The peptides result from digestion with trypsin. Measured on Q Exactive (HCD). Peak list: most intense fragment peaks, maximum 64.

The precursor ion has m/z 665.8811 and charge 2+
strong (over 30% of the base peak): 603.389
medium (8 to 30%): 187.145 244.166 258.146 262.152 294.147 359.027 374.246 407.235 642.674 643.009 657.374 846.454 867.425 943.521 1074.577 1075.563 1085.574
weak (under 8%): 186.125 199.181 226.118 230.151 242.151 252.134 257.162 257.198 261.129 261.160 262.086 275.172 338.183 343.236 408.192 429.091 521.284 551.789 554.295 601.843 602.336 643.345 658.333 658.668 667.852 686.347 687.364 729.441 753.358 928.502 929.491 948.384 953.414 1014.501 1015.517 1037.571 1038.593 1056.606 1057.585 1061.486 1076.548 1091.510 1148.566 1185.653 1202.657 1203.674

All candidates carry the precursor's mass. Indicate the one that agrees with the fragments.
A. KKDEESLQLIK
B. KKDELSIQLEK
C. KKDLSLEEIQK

It is C, KKDLSLEEIQK. Matching b and y ions: 4 for A, 4 for B and 8 for C.

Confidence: 99%
Peak assignments:
- y(2), 275.172
- y(7), 846.454
- y(9), 1074.577
- y(10), 1202.657
- y(10)^2, 601.843
- b(2), 257.198
- b(8), 943.521
- b(9), 1056.606
- y(2)-H2O, 257.162
- y(2)-NH3, 258.146
- y(10)-NH3, 1185.653
- b(9)-H2O, 1038.593
- parent-NH3^2, 657.374